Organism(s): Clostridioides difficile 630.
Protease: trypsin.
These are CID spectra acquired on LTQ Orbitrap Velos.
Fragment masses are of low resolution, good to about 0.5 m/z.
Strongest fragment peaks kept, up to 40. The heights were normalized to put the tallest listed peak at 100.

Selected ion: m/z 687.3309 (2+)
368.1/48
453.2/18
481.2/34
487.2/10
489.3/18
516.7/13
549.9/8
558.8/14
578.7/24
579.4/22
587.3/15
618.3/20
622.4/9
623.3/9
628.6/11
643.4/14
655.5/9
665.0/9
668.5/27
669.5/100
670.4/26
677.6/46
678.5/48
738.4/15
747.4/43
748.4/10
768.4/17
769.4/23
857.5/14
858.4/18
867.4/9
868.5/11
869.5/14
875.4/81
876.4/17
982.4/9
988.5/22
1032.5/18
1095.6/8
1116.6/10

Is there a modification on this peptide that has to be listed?
No.

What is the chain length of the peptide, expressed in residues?
The peptide has 11 residues.

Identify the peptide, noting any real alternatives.
1) EQQIQEEDLNK [0.99]

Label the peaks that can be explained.
489.3 = y4, 618.3 = y5, 747.4 = y6, 875.4 = y7, 988.5 = y8, 1116.6 = y9, 558.8 = y9^2, 858.4 = y7-NH3, 368.1 = b3-H2O, 481.2 = b4-H2O, 738.4 = b6-H2O, 867.4 = b7-H2O, 868.5 = b7-NH3, 982.4 = b8-H2O, 1095.6 = b9-H2O, 678.5 = precursor-H2O^2, 748.4 = y6 iso1, 876.4 = y7 iso1

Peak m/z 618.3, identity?
m/z 618.3 is due to y5, that is, the last 5 residues (EDLNK), charge 1+.